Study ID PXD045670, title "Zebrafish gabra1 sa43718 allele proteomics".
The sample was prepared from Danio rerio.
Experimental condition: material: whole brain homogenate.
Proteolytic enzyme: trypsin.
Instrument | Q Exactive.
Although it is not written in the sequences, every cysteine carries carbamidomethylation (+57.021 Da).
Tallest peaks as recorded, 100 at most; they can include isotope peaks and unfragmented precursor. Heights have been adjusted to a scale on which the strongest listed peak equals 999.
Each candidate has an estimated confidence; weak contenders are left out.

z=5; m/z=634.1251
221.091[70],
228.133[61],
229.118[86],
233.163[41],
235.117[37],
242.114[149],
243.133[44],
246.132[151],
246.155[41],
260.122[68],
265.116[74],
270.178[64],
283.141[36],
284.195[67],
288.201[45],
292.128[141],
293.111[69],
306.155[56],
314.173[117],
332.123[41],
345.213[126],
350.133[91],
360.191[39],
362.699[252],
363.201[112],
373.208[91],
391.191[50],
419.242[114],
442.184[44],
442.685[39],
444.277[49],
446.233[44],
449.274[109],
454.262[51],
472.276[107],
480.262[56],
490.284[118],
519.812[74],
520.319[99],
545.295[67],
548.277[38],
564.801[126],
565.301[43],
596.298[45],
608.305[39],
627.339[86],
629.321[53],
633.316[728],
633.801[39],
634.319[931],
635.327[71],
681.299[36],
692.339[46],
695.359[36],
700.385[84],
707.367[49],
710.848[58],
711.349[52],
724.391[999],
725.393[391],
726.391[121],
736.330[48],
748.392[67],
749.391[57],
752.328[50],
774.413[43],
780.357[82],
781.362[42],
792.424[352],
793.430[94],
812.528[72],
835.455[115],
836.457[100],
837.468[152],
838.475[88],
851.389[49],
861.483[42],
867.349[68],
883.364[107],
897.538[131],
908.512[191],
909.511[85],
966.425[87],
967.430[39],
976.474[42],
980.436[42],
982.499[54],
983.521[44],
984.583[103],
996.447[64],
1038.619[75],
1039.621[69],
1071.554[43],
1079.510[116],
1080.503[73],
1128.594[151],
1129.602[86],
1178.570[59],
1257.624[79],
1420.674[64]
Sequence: TTGIVLDAGDGVTHNVPVYEGYALPHAIMR
Conf.: very strong, 99%
Molecular formula: C141H220N38O43S; Precursor mass error: -0.8 ppm; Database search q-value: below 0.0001; Order taken from the database: T1-G3, L6-D7, A8-V18, G21-Y22, M29-R30
Peaks accounted for:
- 221.091: int. GY
- 229.118: int. LD
- 235.117: int. PH
- 242.114: b(3)-H2O
- 260.122: b(3)
- 265.116: int. YE-CO
- 270.178: int. GIV
- 292.128: int. GYA
- 293.111: int. YE
- 306.155: y(2)
- 314.173: y(5)^2+
- 332.123: int. YEG-H2O
- 345.213: a(4)
- 350.133: int. YEG
- 360.191: int. PVY
- 362.699: y(6)^2+
- 363.201: y(6)^2+ isotope
- 373.208: b(4)
- 419.242: y(3)
- 444.277: a(5)
- 454.262: b(5)-H2O
- 472.276: b(5)
- 490.284: y(4)
- 564.801: y(10)^2+
- 565.301: y(10)^2+ isotope
- 627.339: y(5)
- 629.321: y(11)^2+
- 700.385: b(7)
- 707.367: y(6)-NH3
- 710.848: y(12)^2+
- 711.349: y(12)^2+ isotope
- 724.391: y(6)
- 725.393: y(6) isotope
- 726.391: y(6) 2nd isotope
- 837.468: y(7)
- 838.475: y(7) isotope
- 908.512: y(8)
- 909.511: y(8) isotope
- 1128.594: y(10)
- 1129.602: y(10) isotope
- 1257.624: y(11)